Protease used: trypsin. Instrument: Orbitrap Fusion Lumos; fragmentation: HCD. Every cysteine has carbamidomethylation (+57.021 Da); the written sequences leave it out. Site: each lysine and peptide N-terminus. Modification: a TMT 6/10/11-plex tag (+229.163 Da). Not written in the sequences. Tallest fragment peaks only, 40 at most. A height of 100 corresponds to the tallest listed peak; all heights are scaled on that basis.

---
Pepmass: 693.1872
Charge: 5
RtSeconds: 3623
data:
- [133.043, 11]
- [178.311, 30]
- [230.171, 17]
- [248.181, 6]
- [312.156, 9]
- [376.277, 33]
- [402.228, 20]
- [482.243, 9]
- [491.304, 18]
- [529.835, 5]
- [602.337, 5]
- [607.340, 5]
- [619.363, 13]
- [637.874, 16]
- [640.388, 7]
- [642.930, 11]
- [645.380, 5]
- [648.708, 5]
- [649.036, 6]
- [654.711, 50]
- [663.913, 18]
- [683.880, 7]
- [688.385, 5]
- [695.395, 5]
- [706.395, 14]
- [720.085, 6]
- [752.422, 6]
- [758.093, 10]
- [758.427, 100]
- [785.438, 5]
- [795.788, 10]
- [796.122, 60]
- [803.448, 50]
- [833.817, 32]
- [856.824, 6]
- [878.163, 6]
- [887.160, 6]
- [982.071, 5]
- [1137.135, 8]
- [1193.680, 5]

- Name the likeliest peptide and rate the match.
  - SSKPVTTDNSEKPVDIICPSQDK (high)

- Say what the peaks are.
  376.277 y1, 491.304 y2, 619.363 y3, 706.395 y4, 803.448 y5, 402.228 y5++, 482.243 y6++, 529.835 b6++, 637.874 b8++, 654.711 b12+++, 720.085 b14+++, 1137.135 b15++, 758.427 b15+++, 1193.680 b16++, 796.122 b16+++, 833.817 b17+++, 887.160 b18+++, 602.337 y3-NH3, 688.385 y4-H2O, 785.438 y5-H2O, 312.156 int(PVD), 133.043 immonium C(cam), 230.171 tag ion

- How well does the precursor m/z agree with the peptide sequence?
  +2.9 ppm, based on a calculated m/z of 693.1852.

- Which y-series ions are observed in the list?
  y1, y2, y3, y4, y5 and y6.

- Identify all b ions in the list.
  b6, b8, b12, b14, b15, b16, b17 and b18.

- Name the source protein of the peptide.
  SWI/SNF complex subunit SWI3D (SWI3D, Q8VY05), residues 680 to 702 (other genes whose proteins hold it: 1).